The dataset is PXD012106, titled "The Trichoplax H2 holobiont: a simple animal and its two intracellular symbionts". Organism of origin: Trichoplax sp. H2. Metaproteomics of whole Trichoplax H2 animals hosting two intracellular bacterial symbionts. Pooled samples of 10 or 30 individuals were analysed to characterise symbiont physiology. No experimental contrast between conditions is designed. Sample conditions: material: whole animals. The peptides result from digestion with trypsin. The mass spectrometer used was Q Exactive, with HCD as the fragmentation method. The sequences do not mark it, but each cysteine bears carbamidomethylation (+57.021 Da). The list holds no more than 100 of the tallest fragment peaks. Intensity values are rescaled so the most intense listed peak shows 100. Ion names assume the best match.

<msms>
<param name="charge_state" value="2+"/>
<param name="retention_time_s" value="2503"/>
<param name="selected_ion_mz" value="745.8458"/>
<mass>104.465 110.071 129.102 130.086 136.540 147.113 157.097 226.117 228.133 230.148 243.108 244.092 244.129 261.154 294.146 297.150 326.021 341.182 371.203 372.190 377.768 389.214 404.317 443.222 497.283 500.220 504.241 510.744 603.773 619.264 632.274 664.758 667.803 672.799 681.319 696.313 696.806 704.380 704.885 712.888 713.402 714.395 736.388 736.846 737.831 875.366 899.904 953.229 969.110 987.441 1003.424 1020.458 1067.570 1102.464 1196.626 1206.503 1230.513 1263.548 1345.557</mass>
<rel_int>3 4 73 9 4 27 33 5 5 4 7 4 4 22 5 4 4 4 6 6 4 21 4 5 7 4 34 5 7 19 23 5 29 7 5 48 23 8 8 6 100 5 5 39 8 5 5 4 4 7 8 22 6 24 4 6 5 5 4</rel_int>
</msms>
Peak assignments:
a(2) 129.102
y(1)-NH3 130.086
y(1) 147.113
b(2) 157.097
b(3) 228.133
internal QN 243.108
internal DQ 244.092
y(2)-NH3 244.129
y(2) 261.154
y(3)-H2O 371.203
y(3)-NH3 372.190
y(3) 389.214
y(4) 504.241
y(8)++ 510.744
y(10)++ 603.773
y(5) 619.264
y(11)++ 632.274
y(12)++ 667.803
b(13)++ 672.799
y(13)++ 696.313
p-H2O++ 736.846
b(10) 987.441
y(8) 1020.458
b(11) 1102.464
y(11) 1263.548
Suggested sequence: VGAGGECLKDDQNK
Estimated confidence: 0.99
Elemental formula: C59H99N19O24S
Calculated mass: 1489.6831 Da
Error: -4.1 ppm
Explained intensity: 63%
Bond coverage: 10 of 13
Source protein: Uncharacterized protein (TRIADDRAFT_21436, B3RNB7)
Precursor neutral mass: 1489.677 Da
Order not shown by the fragments: G5-E6, C7-K9